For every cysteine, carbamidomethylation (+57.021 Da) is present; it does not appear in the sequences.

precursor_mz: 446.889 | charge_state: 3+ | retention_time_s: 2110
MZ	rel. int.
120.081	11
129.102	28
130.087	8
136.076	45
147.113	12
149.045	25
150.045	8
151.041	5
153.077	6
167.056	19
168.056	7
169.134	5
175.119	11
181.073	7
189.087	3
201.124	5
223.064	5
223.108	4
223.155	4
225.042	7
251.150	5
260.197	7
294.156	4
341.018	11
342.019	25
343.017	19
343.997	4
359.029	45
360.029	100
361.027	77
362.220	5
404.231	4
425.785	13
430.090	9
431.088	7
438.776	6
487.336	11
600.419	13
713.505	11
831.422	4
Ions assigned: y1 +K 147.113; y2 +I 260.197; y7 831.422; y1-H2O 129.102; y1-NH3 130.087; a2 223.108; imm. Y 136.076
Peptide: YSEKDVQNDIK 90%
Modifications: none | Formula: C57H91N15O22 | Explained intensity: 18% | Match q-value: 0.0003 | Observed mass: 1337.645 Da

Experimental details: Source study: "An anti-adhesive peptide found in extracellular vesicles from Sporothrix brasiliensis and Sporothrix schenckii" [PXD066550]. The sample was obtained from Sporothrix sp. Digestion protease: trypsin. Setup: Orbitrap Exploris 480, HCD.